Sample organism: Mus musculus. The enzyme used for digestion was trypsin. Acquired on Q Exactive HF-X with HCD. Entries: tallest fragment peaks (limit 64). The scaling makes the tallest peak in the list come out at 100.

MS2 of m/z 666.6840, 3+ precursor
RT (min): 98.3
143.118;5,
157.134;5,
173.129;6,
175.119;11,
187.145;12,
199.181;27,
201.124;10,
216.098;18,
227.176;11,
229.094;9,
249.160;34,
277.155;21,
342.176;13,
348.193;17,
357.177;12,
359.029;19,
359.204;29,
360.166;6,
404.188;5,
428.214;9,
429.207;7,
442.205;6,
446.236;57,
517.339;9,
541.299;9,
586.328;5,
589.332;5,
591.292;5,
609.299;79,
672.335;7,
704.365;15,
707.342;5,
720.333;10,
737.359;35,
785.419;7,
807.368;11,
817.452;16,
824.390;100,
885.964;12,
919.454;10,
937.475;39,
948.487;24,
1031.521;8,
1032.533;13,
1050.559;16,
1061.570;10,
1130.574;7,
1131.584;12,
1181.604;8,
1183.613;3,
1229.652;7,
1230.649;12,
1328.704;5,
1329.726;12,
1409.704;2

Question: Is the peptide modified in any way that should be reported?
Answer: No reportable modification.

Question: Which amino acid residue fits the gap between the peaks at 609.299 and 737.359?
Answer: For a gap of 128.060, the match is glutamine (Q), with residue mass 128.059.

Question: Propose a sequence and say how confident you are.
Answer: YLALQDLMLLSQYSPSR
Match probability: 0.99

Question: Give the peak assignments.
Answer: 175.12 [y(1)] | 359.20 [y(3)] | 446.24 [y(4)] | 609.30 [y(5)] | 737.36 [y(6)] | 824.39 [y(7)] | 937.48 [y(8)] | 1050.56 [y(9)] | 1181.60 [y(10)] | 1409.70 [y(12)] | 277.16 [b(2)] | 348.19 [b(3)] | 589.33 [b(5)] | 704.37 [b(6)] | 817.45 [b(7)] | 948.49 [b(8)] | 1061.57 [b(9)] | 342.18 [y(3)-NH3] | 429.21 [y(4)-NH3] | 720.33 [y(6)-NH3] | 807.37 [y(7)-NH3] | 404.19 [y(7)-NH3^2] | 249.16 [a(2)] | 173.13 [int(LS-CO)] | 199.18 [int(LL-CO)] | 201.12 [int(LS)] | 216.10 [int(SQ)] | 227.18 [int(LL)] | 357.18 [int(LQD)] | 428.21 [int(ALQD)]

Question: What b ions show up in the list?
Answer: b2, b3, b5, b6, b7, b8 and b9.

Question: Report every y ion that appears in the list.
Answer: y1, y3, y4, y5, y6, y7, y8, y9, y10 and y12.

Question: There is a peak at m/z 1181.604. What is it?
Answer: The peak at m/z 1181.604 is the ion y(10), which here means the last 10 residues (MLLSQYSPSR), charge 1+.

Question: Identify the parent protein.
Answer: Nucleoporin NDC1 (Ndc1, Q8VCB1), residues 330 to 346.